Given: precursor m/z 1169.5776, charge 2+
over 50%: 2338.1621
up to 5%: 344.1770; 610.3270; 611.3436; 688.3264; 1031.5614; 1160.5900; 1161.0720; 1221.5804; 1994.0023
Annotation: nothing assigned
Top hit: unidentified
Observed mass: 2337.141 Da

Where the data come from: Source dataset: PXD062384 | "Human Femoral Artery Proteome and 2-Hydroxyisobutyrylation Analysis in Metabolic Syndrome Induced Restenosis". Sampled organism(s): Homo sapiens. Enzyme: trypsin. Analysis was carried out on timsTOF Pro. Fragment m/z values are singly charged equivalents where a charge could be assigned, and as recorded otherwise.